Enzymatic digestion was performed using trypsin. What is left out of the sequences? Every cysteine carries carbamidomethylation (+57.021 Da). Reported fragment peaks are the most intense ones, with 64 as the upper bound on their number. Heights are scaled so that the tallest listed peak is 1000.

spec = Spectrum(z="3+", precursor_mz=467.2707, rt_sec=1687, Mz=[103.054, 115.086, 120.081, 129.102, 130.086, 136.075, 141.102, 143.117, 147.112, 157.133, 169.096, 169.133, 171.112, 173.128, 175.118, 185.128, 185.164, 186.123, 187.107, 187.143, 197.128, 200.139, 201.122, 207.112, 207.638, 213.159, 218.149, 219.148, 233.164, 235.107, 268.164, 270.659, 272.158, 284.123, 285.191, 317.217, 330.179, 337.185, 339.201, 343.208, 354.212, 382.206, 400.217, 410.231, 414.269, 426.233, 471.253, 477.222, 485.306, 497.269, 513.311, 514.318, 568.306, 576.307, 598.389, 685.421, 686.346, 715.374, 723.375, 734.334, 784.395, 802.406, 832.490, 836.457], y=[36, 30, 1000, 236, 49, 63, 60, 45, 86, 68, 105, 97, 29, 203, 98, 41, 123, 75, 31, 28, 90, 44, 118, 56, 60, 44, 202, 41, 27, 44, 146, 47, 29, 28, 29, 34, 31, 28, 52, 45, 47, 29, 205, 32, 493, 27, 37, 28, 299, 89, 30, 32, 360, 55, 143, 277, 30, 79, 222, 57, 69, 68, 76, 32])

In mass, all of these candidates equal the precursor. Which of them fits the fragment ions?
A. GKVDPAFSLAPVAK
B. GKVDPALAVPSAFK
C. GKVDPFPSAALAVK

Pick A, GKVDPAFSLAPVAK.

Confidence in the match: 99%
Fragment ions: {"120.081": "imm(F)", "414.269": "y4", "568.306": "b6", "485.306": "y5", "685.421": "y7", "129.102": "y1-H2O", "400.217": "b4", "218.149": "y2", "268.164": "b3-NH3", "598.389": "y6", "201.122": "y2-NH3", "169.096": "b2-NH3", "169.133": "internal PV-CO", "197.128": "internal PV", "497.269": "b5", "147.112": "y1", "715.374": "b7", "832.490": "y8", "186.123": "b2", "784.395": "b8-H2O", "157.133": "internal LA-CO", "802.406": "b8", "207.638": "y4(2+)", "207.112": "internal FS-CO", "339.201": "internal APVA", "130.086": "y1-NH3", "143.117": "internal VA-CO", "200.139": "y2-H2O", "235.107": "internal FS", "185.128": "internal LA", "317.217": "y3", "171.112": "internal VA", "272.158": "internal SLA", "382.206": "b4-H2O", "285.191": "b3", "284.123": "internal DPA"}